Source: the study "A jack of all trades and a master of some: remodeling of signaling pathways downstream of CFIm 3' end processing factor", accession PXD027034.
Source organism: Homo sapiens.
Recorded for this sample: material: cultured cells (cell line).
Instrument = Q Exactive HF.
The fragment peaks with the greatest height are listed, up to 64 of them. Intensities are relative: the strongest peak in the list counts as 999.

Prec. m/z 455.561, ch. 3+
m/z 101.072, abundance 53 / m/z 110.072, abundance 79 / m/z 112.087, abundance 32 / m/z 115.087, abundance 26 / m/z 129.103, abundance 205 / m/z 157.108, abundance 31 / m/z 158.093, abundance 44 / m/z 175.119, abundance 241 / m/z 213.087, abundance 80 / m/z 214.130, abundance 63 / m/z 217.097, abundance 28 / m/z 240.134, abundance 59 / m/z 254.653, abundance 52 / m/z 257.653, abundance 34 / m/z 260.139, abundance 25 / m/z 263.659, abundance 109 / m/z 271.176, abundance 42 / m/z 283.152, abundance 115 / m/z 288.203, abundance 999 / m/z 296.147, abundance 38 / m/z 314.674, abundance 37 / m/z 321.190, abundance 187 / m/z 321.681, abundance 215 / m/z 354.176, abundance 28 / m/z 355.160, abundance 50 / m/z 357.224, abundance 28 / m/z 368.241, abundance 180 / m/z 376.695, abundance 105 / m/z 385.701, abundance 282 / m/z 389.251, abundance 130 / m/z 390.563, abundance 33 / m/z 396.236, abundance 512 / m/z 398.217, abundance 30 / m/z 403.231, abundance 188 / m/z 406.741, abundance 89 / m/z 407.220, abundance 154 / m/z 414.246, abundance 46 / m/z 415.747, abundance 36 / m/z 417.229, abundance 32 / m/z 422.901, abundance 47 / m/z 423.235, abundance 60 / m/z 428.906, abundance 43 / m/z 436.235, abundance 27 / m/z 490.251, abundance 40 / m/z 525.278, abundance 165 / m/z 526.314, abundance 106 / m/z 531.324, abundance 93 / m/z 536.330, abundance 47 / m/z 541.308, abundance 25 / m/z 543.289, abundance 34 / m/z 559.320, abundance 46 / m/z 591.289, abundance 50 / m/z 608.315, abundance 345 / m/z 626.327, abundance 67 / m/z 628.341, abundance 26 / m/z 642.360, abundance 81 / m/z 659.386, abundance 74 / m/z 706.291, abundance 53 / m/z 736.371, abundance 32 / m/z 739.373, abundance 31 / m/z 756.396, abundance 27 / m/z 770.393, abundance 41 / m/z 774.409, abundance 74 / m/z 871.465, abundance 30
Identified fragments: Imm-Q at 101.072; Imm-R-NH3 at 112.087; y1-H2O at 157.108; y1-NH3 at 158.093; y1 at 175.119; int(PD) at 213.087; b2 at 214.130; y4-NH3²⁺ at 257.653; y2-NH3 at 271.176; b3-H3PO4 at 283.152; y2 at 288.203; y5-H2O²⁺ at 321.190; y5-NH3²⁺ at 321.681; b4-H3PO4 at 396.236; y3 at 403.231; precursor-H3PO4³⁺ at 422.901; precursor-H3PO4³⁺ isotope at 423.235; y7²⁺ at 436.235; b9-H3PO4²⁺ at 490.251; y4 at 531.324; b6-H3PO4 at 608.315; y5-NH3 at 642.360; y5 at 659.386; b6 at 706.291; b7-H3PO4 at 736.371; y6-H2O at 756.396; y6 at 774.409; y7 at 871.465
Best match: RGS(ph)LPDQKDLR [0.99]
Elemental formula: C53H94N19O21P; Calculated monoisotopic mass: 1363.6609 Da; Share of listed intensity explained: 60%; Organism: Homo sapiens; Measured neutral mass: 1363.661 Da